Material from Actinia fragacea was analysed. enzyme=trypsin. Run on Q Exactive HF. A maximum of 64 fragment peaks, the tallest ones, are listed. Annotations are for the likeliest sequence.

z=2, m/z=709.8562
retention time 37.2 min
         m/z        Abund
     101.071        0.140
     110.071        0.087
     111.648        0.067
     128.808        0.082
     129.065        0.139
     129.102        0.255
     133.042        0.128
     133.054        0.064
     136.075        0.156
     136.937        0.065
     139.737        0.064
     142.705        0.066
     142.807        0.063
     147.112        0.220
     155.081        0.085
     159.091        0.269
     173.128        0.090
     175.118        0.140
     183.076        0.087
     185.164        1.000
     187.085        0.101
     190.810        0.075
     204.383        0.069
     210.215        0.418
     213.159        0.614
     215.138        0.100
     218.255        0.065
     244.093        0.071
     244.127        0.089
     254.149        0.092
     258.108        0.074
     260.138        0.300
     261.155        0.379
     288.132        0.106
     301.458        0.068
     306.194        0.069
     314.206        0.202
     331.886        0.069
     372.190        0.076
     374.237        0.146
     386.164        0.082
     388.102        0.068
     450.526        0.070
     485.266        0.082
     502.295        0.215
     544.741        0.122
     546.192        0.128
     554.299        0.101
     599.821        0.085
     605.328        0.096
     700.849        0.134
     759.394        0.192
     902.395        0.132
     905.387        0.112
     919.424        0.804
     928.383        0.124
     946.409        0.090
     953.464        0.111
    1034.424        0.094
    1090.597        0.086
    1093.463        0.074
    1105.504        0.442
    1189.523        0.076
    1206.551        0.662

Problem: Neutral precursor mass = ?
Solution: 1417.698 Da, i.e. (m/z − 1.00728) × 2.

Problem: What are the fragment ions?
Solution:
ion	m/z
y(1) +K	147.11
y(2) +N	261.16
y(3) +I	374.24
y(4) +Q	502.30
y(6) +QE	759.39
y(7) +C(+57.02)	919.42
y(8) +W	1105.50
y(9) +T	1206.55
b(2) +VL	213.16
b(3) +T	314.21
y(1)-H2O	129.10
y(2)-NH3	244.13
y(4)-NH3	485.27
y(7)-NH3	902.40
y(8)-NH3^2+	544.74
y(9)-NH3	1189.52
a(2)	185.16
precursor-H2O^2+	700.85
int. LT	215.14
int. QE	258.11
int. TW-CO	260.14
int. TW	288.13
int. QEQ	386.16
int. C(+57.02)QEQ	546.19
imm(Q)	101.07
imm(C(cam))	133.04
imm(W)	159.09

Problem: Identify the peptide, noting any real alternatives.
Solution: VLTWC(+57.02)QEQINK
Est. probability: 0.99

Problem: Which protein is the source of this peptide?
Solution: Tauropine dehydrogenase-like (LOC116298753, A0A6P8I762, Actinia tenebrosa), residues 362 to 372; it is shared, with other genes numbering 1.

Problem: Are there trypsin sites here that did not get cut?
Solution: Zero missed sites.

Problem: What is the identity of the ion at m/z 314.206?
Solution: You are looking at b(3) at m/z 314.206, which corresponds to the first 3 residues (VLT), charge 1+.